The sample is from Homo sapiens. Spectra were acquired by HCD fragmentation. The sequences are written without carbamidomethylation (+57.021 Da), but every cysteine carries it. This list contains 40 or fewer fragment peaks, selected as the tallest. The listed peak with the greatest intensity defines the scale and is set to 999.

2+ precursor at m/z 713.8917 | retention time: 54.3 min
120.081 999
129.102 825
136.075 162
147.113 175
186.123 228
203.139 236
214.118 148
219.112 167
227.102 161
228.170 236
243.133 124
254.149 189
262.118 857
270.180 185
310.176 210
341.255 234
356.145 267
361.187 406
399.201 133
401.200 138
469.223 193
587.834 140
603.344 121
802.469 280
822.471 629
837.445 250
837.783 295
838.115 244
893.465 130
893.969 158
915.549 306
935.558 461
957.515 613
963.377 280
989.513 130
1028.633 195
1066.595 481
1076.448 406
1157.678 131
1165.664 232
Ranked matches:
* FNVMLGTQLLYK | confident
Mods: none; Calculated monoisotopic mass: 1425.7690 Da; Precursor neutral mass: 1425.769 Da; Stretches of unproven order: F1-N2, G6-L10
Peak annotations: 120.081 = imm F, 129.102 = y1-H2O, 136.075 = imm Y, 147.113 = y1, 262.118 = b2, 310.176 = y2, 361.187 = b3, 822.471 = y7, 935.558 = y8, 1066.595 = y9, 1165.664 = y10